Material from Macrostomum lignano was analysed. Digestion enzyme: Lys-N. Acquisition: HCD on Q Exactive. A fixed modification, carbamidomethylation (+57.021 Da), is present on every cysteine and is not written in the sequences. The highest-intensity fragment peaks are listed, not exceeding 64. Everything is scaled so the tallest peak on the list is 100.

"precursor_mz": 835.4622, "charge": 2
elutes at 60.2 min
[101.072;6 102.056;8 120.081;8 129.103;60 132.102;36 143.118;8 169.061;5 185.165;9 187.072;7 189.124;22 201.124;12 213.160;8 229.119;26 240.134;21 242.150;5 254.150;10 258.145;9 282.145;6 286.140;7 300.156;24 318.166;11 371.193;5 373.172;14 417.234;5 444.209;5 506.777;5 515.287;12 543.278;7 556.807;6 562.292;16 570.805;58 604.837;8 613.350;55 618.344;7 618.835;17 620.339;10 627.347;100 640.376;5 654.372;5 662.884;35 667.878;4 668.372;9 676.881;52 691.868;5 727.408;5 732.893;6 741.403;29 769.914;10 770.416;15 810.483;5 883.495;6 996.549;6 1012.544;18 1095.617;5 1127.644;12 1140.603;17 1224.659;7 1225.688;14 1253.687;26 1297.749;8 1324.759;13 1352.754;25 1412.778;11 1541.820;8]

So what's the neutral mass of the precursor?
1668.910 Da, calculated as (m/z − 1.00728) × 2.

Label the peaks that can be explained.
132.102 (y1), 189.124 (y2), 318.166 (y3), 417.234 (y4), 1127.644 (y10), 1297.749 (y12), 1412.778 (y13), 1541.820 (y14), 258.145 (b2), 373.172 (b3), 444.209 (b4), 543.278 (b5), 770.416 (b7), 883.495 (b8), 1012.544 (b9), 506.777 (b9++), 1140.603 (b10), 570.805 (b10++), 1253.687 (b11), 627.347 (b11++), 1352.754 (b12), 676.881 (b12++), 741.403 (b13++), 769.914 (b14++), 300.156 (y3-H2O), 240.134 (b2-H2O), 562.292 (b10-NH3++), 618.344 (b11-H2O++), 618.835 (b11-NH3++), 667.878 (b12-H2O++), 668.372 (b12-NH3++), 732.893 (b13-NH3++), 515.287 (a5), 1225.688 (a11), 1324.759 (a12), 185.165 (int LV-CO), 187.072 (int DA), 201.124 (int VE-CO), 213.160 (int LV), 229.119 (int VE), 242.150 (int QL), 286.140 (int DAV), 371.193 (int IEQ), 101.072 (imm. Q), 102.056 (imm. E)

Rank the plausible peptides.
1) KEDAVARIEQLVEGL 99%

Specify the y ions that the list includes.
y1, y2, y3, y4, y10, y12, y13 and y14.